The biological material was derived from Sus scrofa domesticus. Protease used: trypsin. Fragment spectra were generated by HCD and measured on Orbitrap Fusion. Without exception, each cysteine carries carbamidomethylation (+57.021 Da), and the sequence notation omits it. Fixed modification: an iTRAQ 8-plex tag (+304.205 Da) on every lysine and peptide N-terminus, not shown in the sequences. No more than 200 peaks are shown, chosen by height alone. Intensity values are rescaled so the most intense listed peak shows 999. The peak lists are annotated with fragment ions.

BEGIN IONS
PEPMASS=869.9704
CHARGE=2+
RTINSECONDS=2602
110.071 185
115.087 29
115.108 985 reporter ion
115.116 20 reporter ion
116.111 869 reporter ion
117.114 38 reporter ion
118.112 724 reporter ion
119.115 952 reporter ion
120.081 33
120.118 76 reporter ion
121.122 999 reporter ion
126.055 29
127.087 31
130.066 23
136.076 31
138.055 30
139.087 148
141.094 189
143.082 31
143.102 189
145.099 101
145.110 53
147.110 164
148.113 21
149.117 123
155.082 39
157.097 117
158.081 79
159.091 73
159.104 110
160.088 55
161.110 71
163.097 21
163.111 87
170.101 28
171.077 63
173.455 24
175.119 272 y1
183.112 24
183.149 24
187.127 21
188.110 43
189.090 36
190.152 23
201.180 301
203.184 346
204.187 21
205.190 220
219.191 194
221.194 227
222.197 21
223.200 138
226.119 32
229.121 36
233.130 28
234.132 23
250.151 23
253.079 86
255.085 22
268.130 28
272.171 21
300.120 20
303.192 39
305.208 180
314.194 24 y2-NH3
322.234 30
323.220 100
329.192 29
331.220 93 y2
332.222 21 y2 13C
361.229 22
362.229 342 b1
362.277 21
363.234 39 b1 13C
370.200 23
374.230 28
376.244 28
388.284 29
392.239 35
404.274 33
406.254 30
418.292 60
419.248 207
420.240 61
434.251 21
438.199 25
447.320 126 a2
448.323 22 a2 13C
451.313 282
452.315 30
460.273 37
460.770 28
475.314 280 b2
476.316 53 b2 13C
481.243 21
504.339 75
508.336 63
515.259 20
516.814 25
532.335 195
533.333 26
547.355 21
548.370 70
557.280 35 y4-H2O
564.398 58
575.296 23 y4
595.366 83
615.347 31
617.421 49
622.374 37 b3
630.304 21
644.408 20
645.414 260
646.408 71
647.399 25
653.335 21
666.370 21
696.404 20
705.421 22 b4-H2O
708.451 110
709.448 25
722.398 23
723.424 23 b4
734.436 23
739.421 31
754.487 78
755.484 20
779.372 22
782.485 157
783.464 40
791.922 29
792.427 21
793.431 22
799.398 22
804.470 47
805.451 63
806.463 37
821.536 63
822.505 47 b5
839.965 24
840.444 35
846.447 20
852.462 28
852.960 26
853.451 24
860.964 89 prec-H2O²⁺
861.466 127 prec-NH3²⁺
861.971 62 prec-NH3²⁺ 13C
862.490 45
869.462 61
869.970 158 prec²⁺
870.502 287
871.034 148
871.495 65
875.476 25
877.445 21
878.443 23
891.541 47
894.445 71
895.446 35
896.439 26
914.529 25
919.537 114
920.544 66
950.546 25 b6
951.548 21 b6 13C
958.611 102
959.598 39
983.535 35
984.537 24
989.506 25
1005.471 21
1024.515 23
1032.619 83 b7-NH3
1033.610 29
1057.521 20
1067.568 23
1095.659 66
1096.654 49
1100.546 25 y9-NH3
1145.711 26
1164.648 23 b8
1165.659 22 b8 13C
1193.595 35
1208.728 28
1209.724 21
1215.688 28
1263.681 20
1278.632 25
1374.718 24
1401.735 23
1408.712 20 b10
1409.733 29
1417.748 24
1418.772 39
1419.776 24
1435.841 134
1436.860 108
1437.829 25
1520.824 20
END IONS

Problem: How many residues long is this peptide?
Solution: Number of residues: 12.

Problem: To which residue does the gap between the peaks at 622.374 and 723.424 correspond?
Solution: Spacing 101.050 -> threonine (T), residue mass 101.048.

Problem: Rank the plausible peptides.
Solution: GIFTVQVDEDRR, fairly high
Probably mixed in: NLLHHILSGK (2+, m/z 870.54): y1 451.31, y2 508.34, b2 532.34, y3 595.37, y4 708.45, b4 782.49, y5 821.54, b5 919.54, y7 1095.66, b7 1145.71